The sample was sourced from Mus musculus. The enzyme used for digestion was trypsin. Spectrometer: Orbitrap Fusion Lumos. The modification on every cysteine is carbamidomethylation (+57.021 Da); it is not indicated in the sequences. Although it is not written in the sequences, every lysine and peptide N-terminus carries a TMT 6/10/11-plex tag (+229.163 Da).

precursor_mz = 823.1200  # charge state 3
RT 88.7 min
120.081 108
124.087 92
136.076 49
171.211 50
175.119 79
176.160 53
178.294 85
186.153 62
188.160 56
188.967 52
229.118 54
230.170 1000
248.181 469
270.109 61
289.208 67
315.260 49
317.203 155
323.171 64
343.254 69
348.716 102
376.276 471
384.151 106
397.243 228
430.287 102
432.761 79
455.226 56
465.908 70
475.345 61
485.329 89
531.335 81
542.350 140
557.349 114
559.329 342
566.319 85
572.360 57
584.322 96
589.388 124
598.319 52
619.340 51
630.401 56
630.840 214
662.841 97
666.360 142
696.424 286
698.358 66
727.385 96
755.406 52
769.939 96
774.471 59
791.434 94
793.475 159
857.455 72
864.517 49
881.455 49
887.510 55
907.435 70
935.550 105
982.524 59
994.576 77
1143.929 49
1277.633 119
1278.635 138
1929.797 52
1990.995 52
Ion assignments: 175.119 y1, 727.385 y9, 881.455 y11, 1277.633 y17, 485.329 b3, 542.350 b4, 696.424 b6, 793.475 b7, 864.517 b8, 935.550 b9, 230.170 whole tag, 1278.635 y17 13C
Candidate: GVVGPGPAAIAAPGGGGAGPPAVGGGGGR
How sure: 0.90
Molecular formula: C104[13C]4H176N33[15N]O32 | Bond coverage: 10 of 28 | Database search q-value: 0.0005 | Order not fixed by the main ion series: G1-V3, P5-G6, I10-A12, P13-A18, G19-P20, P21-G28